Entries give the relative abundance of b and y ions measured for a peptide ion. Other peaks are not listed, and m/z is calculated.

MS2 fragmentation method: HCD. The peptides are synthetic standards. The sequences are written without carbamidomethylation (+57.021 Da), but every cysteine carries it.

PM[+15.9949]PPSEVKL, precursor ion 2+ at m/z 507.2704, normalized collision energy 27
132.102: 0.030 y1
245.095: 0.590 b2
260.197: 0.130 y2
359.265: 0.050 y3
385.226: 0.070 y7^2+
458.744: 0.040 y8^2+
655.276: 0.090 b6
672.393: 0.040 y6
754.344: 0.200 b7
769.445: 1.000 y7
882.439: 0.020 b8
916.481: 0.030 y8

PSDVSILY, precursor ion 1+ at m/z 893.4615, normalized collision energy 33
185.092: 0.090 b2
295.165: 0.050 y2
300.119: 1.000 b3
399.187: 0.570 b4
486.219: 0.460 b5
599.304: 0.200 b6
712.388: 0.080 b7

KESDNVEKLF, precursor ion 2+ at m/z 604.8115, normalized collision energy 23
166.086: 0.050 y1
258.145: 0.030 b2
279.170: 0.240 y2
345.177: 0.010 b3
407.265: 0.080 y3
460.204: 0.080 b4
465.730: 0.050 b8^2+
522.272: 1.000 b9^2+
536.308: 0.050 y4
574.247: 0.020 b5
635.376: 0.010 y5
673.315: 0.100 b6
749.419: 0.060 y6
802.358: 0.260 b7
930.453: 0.360 b8
951.478: 0.100 y8
1043.537: 0.020 b9
1080.521: 0.130 y9

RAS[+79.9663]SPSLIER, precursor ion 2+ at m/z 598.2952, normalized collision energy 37
175.119: 1.000 y1
228.146: 0.250 b2
304.162: 0.080 y2
357.711: 0.040 y6^2+
417.246: 0.070 y3
530.330: 0.060 y4
617.362: 0.060 y5
666.261: 0.060 b6
714.414: 0.390 y6
779.345: 0.090 b7
801.446: 0.420 y7
892.429: 0.020 b8

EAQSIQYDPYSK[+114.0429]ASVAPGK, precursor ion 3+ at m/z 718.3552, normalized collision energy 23
301.187: 0.480 y3
329.146: 0.120 b3
372.224: 0.290 y4
416.178: 0.060 b4
436.253: 0.080 y8^2+
479.769: 0.190 y9^2+
529.262: 0.070 b5
558.325: 0.230 y6
609.828: 0.940 y11^2+
629.362: 0.140 y7
667.341: 0.270 y12^2+
748.873: 0.540 y13^2+
812.902: 1.000 y14^2+
869.444: 0.510 y15^2+
912.960: 0.950 y16^2+
935.411: 0.120 b8
958.532: 0.100 y9
976.989: 0.240 y17^2+
1218.648: 0.140 y11